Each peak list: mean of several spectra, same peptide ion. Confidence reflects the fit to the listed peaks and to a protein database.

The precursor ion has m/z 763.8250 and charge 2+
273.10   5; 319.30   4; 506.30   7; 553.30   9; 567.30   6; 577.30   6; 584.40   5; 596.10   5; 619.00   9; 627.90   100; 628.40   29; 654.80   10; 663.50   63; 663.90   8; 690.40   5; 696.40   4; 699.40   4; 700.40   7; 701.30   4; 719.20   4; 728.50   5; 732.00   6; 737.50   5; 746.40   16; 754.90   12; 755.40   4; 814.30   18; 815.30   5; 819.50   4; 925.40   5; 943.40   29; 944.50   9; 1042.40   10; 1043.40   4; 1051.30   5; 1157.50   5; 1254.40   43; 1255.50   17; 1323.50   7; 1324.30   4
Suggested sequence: SNAPDVENM(+15.99)SFDGK, high, 99%
Calculated monoisotopic mass: 1525.6355 Da
Intensity explained: 75%
Cleavages seen: 10 of 13
Source protein: Golgi to ER traffic protein 4 (get4, O74432)
Position in protein: 203-216
Organism: Schizosaccharomyces pombe
Stretches of unproven order: S1-N2, S10-F11, G13-K14
Labelled peaks: 273.10 b3, 319.30 y3, 553.30 y5, 567.30 b6-NH3, 584.40 b6, 619.00 y11-H2O²⁺, 627.90 y11²⁺, 663.50 y12²⁺, 696.40 b7-NH3, 700.40 y6, 701.30 y6 13C, 754.90 p-H2O²⁺, 814.30 y7, 815.30 y7 13C, 925.40 y8-H2O, 943.40 y8, 944.50 y8 13C, 1042.40 y9, 1157.50 y10, 1254.40 y11, 1255.50 y11 13C, 1323.50 b12, 1324.30 b12 13C

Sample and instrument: The biological source of the sample is Schizosaccharomyces pombe. Spectra were acquired by CID fragmentation. MS2 resolution: low (0.5 m/z tolerance).